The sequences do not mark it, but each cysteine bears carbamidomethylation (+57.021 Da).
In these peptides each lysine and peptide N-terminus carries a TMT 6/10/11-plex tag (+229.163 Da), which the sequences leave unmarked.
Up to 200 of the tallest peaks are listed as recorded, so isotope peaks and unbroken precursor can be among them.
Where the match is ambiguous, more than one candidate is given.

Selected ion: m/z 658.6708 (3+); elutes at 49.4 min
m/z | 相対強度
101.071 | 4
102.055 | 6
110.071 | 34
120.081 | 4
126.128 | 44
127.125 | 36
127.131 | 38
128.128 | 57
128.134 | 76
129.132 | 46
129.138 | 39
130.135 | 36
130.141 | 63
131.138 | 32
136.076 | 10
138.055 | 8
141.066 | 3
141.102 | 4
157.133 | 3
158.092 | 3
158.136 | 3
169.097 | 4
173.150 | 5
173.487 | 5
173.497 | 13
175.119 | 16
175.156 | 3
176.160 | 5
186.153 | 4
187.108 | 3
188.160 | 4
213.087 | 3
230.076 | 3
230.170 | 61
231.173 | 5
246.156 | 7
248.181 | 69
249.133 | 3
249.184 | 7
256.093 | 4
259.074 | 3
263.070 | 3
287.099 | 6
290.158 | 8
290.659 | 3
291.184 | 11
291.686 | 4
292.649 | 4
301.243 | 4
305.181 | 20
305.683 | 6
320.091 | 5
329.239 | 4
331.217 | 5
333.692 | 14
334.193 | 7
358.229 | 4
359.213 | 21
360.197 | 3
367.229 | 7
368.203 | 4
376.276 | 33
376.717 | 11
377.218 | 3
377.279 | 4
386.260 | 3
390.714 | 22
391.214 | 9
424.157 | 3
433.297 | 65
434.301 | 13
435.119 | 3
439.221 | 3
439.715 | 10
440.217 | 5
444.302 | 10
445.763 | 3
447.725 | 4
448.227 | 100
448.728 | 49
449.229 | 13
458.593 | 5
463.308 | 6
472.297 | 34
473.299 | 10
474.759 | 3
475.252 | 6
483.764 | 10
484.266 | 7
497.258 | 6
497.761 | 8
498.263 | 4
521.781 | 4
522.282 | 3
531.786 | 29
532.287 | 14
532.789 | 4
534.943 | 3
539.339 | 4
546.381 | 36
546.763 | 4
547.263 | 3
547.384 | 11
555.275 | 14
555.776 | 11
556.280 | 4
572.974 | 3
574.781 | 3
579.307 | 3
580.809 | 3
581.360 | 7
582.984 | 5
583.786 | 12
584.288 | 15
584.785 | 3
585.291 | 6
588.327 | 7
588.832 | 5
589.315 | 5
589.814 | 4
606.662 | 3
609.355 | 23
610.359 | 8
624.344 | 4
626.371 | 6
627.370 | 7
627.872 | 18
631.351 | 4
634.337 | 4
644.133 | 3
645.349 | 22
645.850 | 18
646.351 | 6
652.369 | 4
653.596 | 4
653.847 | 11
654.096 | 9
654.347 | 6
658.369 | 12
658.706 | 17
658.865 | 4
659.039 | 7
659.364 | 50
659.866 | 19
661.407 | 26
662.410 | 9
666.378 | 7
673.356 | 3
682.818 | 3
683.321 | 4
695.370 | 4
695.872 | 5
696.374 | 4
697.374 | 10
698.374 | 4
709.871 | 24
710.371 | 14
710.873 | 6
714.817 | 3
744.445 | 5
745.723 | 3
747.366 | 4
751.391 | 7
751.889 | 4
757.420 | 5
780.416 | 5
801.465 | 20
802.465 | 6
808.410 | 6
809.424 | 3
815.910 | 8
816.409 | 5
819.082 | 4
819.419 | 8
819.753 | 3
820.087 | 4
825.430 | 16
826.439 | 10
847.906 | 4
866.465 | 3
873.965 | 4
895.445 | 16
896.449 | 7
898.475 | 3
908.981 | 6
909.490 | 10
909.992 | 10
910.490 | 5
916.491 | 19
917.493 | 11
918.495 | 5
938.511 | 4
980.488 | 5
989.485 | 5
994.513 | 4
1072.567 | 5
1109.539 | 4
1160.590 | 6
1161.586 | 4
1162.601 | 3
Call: EIHGNDVDGM(ox)DLGK [99%]
Elemental formula: C77[13C]8H138N20[15N]2O29S | Mass error: -1.2 ppm | Matched intensity: 60% | Backbone bonds with an ion: 13 of 13 | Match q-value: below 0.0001 | Neutral mass: 1972.991 Da | Residues whose order the peaks leave open: none
Matched peaks: 102.055: immonium E; 110.071: immonium H; 126.128: tag reporter; 127.125: tag reporter; 127.131: tag reporter; 128.128: tag reporter; 128.134: tag reporter; 129.132: tag reporter; 129.138: tag reporter; 130.135: tag reporter; 130.141: tag reporter; 131.138: tag reporter; 230.076: int(ND); 230.170: intact tag; 231.173: intact tag M+1; 263.070: int(M(ox)D); 287.099: int(GND); 305.181: b3^2+; 305.683: b3^2+ M+1; 320.091: int(DGM(ox)); 331.217: a1; 333.692: b4^2+; 334.193: b4^2+ M+1; 359.213: b1; 376.276: y1; 377.279: y1 M+1; 390.714: b5^2+; 391.214: b5^2+ M+1; 424.157: int(HGND); 433.297: y2; 434.301: y2 M+1; 435.119: int(DGM(ox)D); 439.221: b6-H2O^2+; 439.715: b6-NH3^2+; 440.217: b6-NH3^2+ M+1; 444.302: a2; 448.227: b6^2+; 448.728: b6^2+ M+1; 449.229: b6^2+ M+2; 472.297: b2; 473.299: b2 M+1; 497.761: b7^2+; 498.263: b7^2+ M+1; 546.381: y3; 546.763: b8-NH3^2+; 547.263: b8-NH3^2+ M+1; 547.384: y3 M+1; 555.275: b8^2+; 555.776: b8^2+ M+1; 556.280: b8^2+ M+2; 574.781: b9-H2O^2+; 581.360: a3; 583.786: b9^2+; 584.288: b9^2+ M+1; 584.785: b9^2+ M+2; 609.355: b3; 610.359: b3 M+1; 661.407: y4; 662.410: y4 M+1; 666.378: b4; 714.817: b11^2+; 744.445: y5-CH4SO; 780.416: b5; 801.465: y6-CH4SO; 802.465: y6-CH4SO M+1; 895.445: b6; 896.449: b6 M+1; 916.491: y7-CH4SO; 917.493: y7-CH4SO M+1; 918.495: y7-CH4SO M+2; 980.488: y7; 994.513: b7; 1109.539: b8

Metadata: The sample was obtained from Sus scrofa domesticus. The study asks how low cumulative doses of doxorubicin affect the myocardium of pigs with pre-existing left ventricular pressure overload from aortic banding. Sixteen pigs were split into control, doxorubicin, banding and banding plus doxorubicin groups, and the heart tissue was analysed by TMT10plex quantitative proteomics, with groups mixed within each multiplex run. Sample details: strain: Large White; material: myocardial tissue. The proteins had been digested by trypsin. Mass spectrometer Orbitrap Fusion, fragmentation HCD.